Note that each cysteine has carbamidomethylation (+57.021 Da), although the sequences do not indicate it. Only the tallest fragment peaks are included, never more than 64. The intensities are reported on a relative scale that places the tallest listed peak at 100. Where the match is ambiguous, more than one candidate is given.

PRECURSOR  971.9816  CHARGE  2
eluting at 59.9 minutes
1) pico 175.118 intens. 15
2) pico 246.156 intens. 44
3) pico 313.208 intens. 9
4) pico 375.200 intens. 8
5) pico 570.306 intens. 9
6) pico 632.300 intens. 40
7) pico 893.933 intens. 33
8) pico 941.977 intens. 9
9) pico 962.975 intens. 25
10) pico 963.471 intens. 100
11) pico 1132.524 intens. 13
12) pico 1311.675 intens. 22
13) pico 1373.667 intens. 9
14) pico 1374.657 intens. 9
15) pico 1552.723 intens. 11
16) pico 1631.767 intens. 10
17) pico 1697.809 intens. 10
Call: RRQEEEAAVLEAGEEAR, 0.90
Formula: C78H131N27O31 | Calculated mass: 1941.9504 Da | Error: -0.9 ppm | Matched intensity: 86% | Cleavages seen: 7 of 16 | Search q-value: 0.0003 | From protein: Myosin-14 (Myh14, Q6URW6) | Measured neutral mass: 1941.949 Da | Residues the ladder does not order: Q3-E4, E5-E11, A12-E14
Fragment matches: 175.12: y1+, 246.16: y2+, 313.21: b2+, 375.20: y3+, 570.31: b4+, 632.30: y6+, 893.93: y16++, 962.98: parent-H2O++, 963.47: parent-NH3++, 1311.68: b11+, 1373.67: y13+, 1697.81: b15+

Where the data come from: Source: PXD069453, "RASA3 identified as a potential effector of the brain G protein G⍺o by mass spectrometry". Taxon: Mus musculus. Recorded for this sample: material: whole brain lysate immunoprecipitate; treatment: control IgG IP; extract: gel plug in-gel tryptic digest. Digest: trypsin. The mass spectrometer was Q Exactive Plus.